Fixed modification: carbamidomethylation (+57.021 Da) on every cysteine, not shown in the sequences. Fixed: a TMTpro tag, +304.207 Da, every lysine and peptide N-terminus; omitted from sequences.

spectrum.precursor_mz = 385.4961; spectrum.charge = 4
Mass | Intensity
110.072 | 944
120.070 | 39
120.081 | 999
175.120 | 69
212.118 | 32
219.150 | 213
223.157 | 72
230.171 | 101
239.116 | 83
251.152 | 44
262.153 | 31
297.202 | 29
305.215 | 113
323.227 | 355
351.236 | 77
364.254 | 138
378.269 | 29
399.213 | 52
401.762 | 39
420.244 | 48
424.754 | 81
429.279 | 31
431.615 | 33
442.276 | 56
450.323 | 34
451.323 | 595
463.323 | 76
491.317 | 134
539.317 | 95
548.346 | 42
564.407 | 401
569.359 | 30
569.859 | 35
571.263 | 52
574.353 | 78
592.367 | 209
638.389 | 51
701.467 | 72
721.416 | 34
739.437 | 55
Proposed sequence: VFSVTHIK 0.95
Calculated monoisotopic mass: 1537.9477 Da
Mass error: +4.9 ppm
Backbone bonds with an ion: 5 of 7
Species: Mus musculus
Observed mass: 1537.955 Da
Explained peaks:
imm. F	120.081
imm. H	110.072
y1	451.323
y2	564.407
intact tag	305.215
internal-TH	239.116
y3++	351.236
y3	701.467
internal-HI-CO	223.157
b3	638.389
internal-HI	251.152
y4++	401.762

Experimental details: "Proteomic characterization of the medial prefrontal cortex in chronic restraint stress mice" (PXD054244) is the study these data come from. Material from Mus musculus was analysed. Digestion enzyme: trypsin. Measured on Orbitrap Fusion Lumos.